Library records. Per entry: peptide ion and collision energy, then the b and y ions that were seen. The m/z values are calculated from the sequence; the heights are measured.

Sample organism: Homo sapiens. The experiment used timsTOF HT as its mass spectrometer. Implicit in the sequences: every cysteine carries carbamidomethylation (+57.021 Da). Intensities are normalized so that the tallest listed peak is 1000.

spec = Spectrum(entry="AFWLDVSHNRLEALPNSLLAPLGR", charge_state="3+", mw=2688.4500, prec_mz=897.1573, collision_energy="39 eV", mzs=np.array([519.31, 1037.61, 633.30, 770.39, 442.28, 979.55, 826.51, 405.19, 732.37, 1350.77, 826.93, 1032.54, 613.81, 1143.14, 940.56, 1236.18, 626.40, 956.46, 1124.60, 518.28, 734.87, 1070.51, 513.31, 1029.08]), intensities=np.array([1000, 877, 738, 692, 646, 623, 546, 531, 500, 492, 469, 461, 431, 423, 415, 400, 377, 377, 315, 300, 300, 300, 292, 269]), label=["y10²⁺", "y10", "b5", "b13²⁺", "y4", "y18²⁺", "y8", "b3", "b6", "y13", "b14²⁺", "b18²⁺", "b10²⁺", "y21²⁺", "y9", "y22²⁺", "y6", "b8", "b20²⁺", "b4", "b12²⁺", "b9", "y5", "y19²⁺"])

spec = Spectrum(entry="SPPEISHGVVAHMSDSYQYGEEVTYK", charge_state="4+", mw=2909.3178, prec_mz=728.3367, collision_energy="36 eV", mzs=np.array([816.38, 411.22, 825.40, 988.46, 772.86, 904.45, 961.94, 748.36, 671.83, 1194.03, 510.29, 403.20, 494.73, 1081.99, 310.18, 683.81, 524.27, 413.20, 1071.98, 640.30, 1074.56, 639.33, 897.91, 606.31, 1043.47, 1053.48, 715.35, 1150.52, 411.19, 805.38, 1250.56, 611.30, 1250.58, 954.41, 1003.52, 784.84, 1116.52, 768.38, 1568.68, 1211.62]), intensities=np.array([1000, 786, 510, 469, 371, 371, 310, 299, 292, 292, 282, 275, 275, 275, 245, 241, 238, 235, 235, 228, 221, 208, 194, 190, 190, 187, 170, 170, 167, 160, 150, 143, 143, 139, 139, 126, 126, 119, 116, 109]), label=["b16²⁺", "y3", "y7", "y8", "b15²⁺", "b9", "b18²⁺", "b7", "b13²⁺", "y21²⁺", "y4", "b8²⁺", "y8²⁺", "y19²⁺", "y2", "y11²⁺", "b5", "y7²⁺", "b20²⁺", "y10²⁺", "b11", "y5", "b17²⁺", "b12²⁺", "b19²⁺", "y18²⁺", "b14²⁺", "y20²⁺", "b4", "b8", "b23²⁺", "b6", "y22²⁺", "y16²⁺", "b10", "y13²⁺", "y9", "y6", "y13", "b12"])

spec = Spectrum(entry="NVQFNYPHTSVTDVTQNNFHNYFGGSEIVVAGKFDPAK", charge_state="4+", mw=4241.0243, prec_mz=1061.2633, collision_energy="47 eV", mzs=np.array([315.20, 762.41, 466.76, 949.99, 932.52, 489.25, 644.31, 737.90, 752.35, 766.35, 801.88, 417.23, 1384.63, 973.46, 500.74, 577.30, 1206.09, 342.18, 1000.46, 1413.14, 1478.22, 572.84, 218.15, 603.29, 1144.67, 430.23, 811.43, 892.96, 594.78, 1092.05, 1370.18, 1030.48, 1360.75, 1571.27, 1104.01, 1320.65, 1018.52, 833.45, 1031.59, 916.43, 1474.79, 1503.69, 1101.51, 1287.61, 1655.76, 1549.69, 516.30, 1149.07, 1311.09, 1606.23]), intensities=np.array([1000, 667, 576, 535, 498, 465, 461, 457, 440, 432, 428, 387, 379, 370, 346, 337, 329, 317, 309, 309, 296, 284, 280, 271, 255, 222, 222, 222, 210, 206, 206, 198, 198, 198, 193, 193, 189, 181, 169, 165, 165, 156, 152, 152, 148, 136, 132, 132, 132, 128]), label=["y3", "y7", "y9²⁺", "y18²⁺", "y9", "b4", "b11²⁺", "y15²⁺", "b13²⁺", "b6", "b14²⁺", "y8²⁺", "b23²⁺", "b17²⁺", "b8²⁺", "y5", "y22²⁺", "b3", "b8", "b24²⁺", "y27²⁺", "y11²⁺", "y2", "b5", "y11", "y4", "y16²⁺", "y17²⁺", "b10²⁺", "y20²⁺", "y25²⁺", "b18²⁺", "y13", "y29²⁺", "b19²⁺", "y24²⁺", "y19²⁺", "y8", "y10", "b16²⁺", "y15", "b13", "b9", "b11", "b29²⁺", "b27²⁺", "y10²⁺", "y21²⁺", "b22²⁺", "b28²⁺"])

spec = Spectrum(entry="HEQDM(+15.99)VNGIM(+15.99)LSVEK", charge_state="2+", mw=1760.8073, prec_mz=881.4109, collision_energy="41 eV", mzs=np.array([267.11, 657.23, 870.34, 892.48, 1040.45, 510.19, 756.30, 1495.71, 462.26, 375.22, 835.46, 1187.48, 276.16]), intensities=np.array([1000, 641, 575, 464, 359, 346, 340, 307, 301, 255, 255, 255, 229]), label=["b2", "b5", "b7", "y8", "b9", "b4", "b6", "y13", "y4", "y3", "y7", "b10", "y2"])

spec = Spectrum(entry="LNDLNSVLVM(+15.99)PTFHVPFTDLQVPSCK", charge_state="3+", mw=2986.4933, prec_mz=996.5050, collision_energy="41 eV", mzs=np.array([1060.02, 1249.14, 869.47, 343.16, 657.32, 1115.58, 394.18, 936.97, 1209.61, 1166.10, 968.54, 1116.56, 1010.49, 799.41, 570.29, 456.25, 491.23, 1323.18, 831.44, 1291.64, 756.39, 1079.04, 307.14, 1266.63]), intensities=np.array([1000, 699, 686, 556, 549, 529, 490, 458, 458, 431, 425, 418, 399, 392, 379, 366, 353, 340, 314, 274, 255, 222, 203, 190]), label=["y18²⁺", "b22²⁺", "b8", "b3", "b6", "b10", "y3", "y16²⁺", "y21²⁺", "y20²⁺", "b9", "y19²⁺", "y17²⁺", "b14²⁺", "b5", "b4", "y4", "y23²⁺", "y7", "y11", "b7", "b19²⁺", "y2", "y22²⁺"])

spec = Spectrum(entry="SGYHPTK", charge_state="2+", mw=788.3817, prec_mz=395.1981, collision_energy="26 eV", mzs=np.array([645.34, 702.36, 345.21, 482.27, 445.18, 542.24, 643.28, 248.16]), intensities=np.array([1000, 455, 418, 402, 323, 296, 228, 222]), label=["y5", "y6", "y3", "y4", "b4", "b5", "b6", "y2"])

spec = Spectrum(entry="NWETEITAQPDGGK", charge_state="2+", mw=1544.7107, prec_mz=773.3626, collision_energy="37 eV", mzs=np.array([773.38, 886.46, 773.35, 1073.49, 660.26, 531.22, 1116.55, 473.24, 1015.51, 301.13, 430.17, 601.29, 672.33, 945.43, 1245.60]), intensities=np.array([1000, 909, 524, 524, 513, 401, 390, 332, 326, 278, 246, 235, 219, 214, 198]), label=["y8", "y9", "b6", "b9", "b5", "b4", "y11", "y5", "y10", "b2", "b3", "y6", "y7", "b8", "y12"])